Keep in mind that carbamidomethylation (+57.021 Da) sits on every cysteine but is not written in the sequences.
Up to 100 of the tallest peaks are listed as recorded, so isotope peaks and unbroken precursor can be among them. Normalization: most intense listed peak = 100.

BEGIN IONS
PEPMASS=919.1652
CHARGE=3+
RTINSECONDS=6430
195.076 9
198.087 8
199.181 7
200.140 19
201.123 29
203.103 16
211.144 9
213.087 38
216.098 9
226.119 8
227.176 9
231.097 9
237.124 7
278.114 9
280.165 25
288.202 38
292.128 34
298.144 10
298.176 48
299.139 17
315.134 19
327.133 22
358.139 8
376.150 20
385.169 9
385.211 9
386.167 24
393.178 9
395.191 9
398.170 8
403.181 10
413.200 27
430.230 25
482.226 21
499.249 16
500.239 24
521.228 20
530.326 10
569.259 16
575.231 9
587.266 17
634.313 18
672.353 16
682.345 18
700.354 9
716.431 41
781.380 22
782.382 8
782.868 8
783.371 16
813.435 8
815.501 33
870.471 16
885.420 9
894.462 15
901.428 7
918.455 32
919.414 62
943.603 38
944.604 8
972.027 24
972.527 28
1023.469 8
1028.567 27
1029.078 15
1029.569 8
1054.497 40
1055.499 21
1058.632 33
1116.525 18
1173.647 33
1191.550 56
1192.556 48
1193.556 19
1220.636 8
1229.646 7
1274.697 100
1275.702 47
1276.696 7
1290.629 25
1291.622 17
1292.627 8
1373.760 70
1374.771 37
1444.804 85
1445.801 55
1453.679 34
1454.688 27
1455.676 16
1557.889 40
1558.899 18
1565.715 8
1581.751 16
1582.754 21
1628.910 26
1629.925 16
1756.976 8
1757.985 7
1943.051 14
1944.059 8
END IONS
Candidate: SPLSDSILGEQALAVTDDKVSVLELR
Probability: 99%
Modifications: none
Elemental formula: C119H203N31O43
Calculated mass: 2754.4651 Da
Error: +3.1 ppm
Backbone bonds with an ion: 20 of 25
Protein match: Transmembrane protein 132A (TMEM132A, Q24JP5)
Location: 615-640
Order not shown by the fragments: S1-L3, S21-V22, L23-E24, L25-R26
Fragment annotation: 1274.697 (y11) | 1444.804 (y13) | 1373.760 (y12) | 1445.801 (y13 13C) | 298.176 (b3) | 1275.702 (y11 13C) | 716.431 (y6) | 1557.889 (y14) | 943.603 (y8) | 288.202 (y2) | 1374.771 (y12 13C) | 1173.647 (y10) | 815.501 (y7) | 1058.632 (y9) | 201.123 (LS internal) | 972.527 (y18++ 13C) | 1028.567 (y19++) | 1628.910 (y15) | 280.165 (b3-H2O) | 430.230 (DKVS internal) | 386.167 (GEQA internal) | 972.027 (y18++) | 500.239 (b5) | 482.226 (b5-H2O) | 1558.899 (y14 13C) | 682.345 (b7-H2O) | 587.266 (b6) | 569.259 (b6-H2O) | 1629.925 (y15 13C) | 672.353 (a7) | 870.471 (b9) | 1029.078 (y19++ 13C) | 1943.051 (y18) | 530.326 (y4) | 403.181 (LSDS internal) | 385.211 (b4) | 700.354 (b7) | 227.176 (IL internal) | 211.144 (PL internal) | 1756.976 (y16) | 944.604 (y8 13C) | 1944.059 (y18 13C) | 813.435 (b8) | 1220.636 (y23-H2O++) | 199.181 (IL-CO internal) | 1757.985 (y16 13C) | 1276.696 (y11 13C2) | 1229.646 (y23++)

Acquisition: The sample is from Homo sapiens. Cells lysed in urea/thiourea/CHAPS buffer, proteins stacked in acrylamide gel, in-gel trypsin digestion; label-free LC-MS on Ultimate 3000 RSLC with 2 h gradient and Q Exactive Plus, data-dependent top10; MaxQuant LFQ. Sample details: strain: VM-CUB-1; material: cultured cells; genotype: empty vector control; health: urothelial carcinoma; medium: DMEM GlutaMAX with 10% fetal calf serum. Proteins were cut into peptides with trypsin. Spectra were acquired by HCD fragmentation.